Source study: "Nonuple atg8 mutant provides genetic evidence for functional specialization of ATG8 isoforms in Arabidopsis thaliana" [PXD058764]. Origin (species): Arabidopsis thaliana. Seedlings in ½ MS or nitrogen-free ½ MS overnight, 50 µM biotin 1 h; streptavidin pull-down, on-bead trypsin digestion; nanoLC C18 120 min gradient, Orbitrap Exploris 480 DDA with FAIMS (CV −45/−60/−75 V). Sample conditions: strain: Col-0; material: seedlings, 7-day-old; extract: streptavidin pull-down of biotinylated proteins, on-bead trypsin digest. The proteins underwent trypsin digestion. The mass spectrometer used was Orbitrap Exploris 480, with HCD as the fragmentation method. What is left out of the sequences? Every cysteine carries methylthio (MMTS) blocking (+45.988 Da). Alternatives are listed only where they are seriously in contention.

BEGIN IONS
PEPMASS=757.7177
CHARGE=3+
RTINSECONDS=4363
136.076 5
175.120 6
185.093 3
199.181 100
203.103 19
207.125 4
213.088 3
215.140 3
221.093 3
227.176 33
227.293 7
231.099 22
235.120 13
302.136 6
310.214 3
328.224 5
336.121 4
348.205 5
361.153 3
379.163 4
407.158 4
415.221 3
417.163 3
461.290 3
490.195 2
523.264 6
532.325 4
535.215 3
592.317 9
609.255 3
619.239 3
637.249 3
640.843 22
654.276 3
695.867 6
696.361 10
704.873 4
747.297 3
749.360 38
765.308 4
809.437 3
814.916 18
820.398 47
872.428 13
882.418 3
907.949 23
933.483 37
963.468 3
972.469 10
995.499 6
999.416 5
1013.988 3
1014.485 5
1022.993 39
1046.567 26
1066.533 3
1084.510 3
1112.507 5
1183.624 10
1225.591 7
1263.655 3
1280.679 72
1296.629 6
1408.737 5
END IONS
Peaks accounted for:
y1 175.120
y4 523.264
y6 749.360
y7 820.398
y8 933.483
y9 1046.567
y10 1183.624
y10^2 592.317
y11 1280.679
y11^2 640.843
y12 1408.737
y12^2 704.873
y14^2 814.916
y15^2 872.428
y16^2 907.949
y17^2 972.469
y18^2 1022.993
b2 227.176
b3 328.224
b11 1225.591
y11-NH3 1263.655
y12-H2O^2 695.867
y12-NH3^2 696.361
y17-H2O^2 963.468
y18-H2O^2 1013.988
y18-NH3^2 1014.485
b3-H2O 310.214
a2 199.181
int(TE-CO) 203.103
int(PH-CO) 207.125
int(TE-H2O) 213.088
int(IT) 215.140
int(GY) 221.093
int(TE) 231.099
int(PH) 235.120
int(TEA) 302.136
int(DGY) 336.121
int(PHL) 348.205
int(ADGY) 407.158
int(ITEA) 415.221
int(TEAD) 417.163
int(PHLI) 461.290
int(PHLIA) 532.325
imm(Y) 136.076
Shortlist: {"LITEADGYQPHLIAPEQGYR": 0.99}
Formula: C102H155N27O32; Monoisotopic mass: 2270.1331 Da; Precursor mass error: -0.8 ppm; Intensity explained: 90%; Neutral mass: 2270.131 Da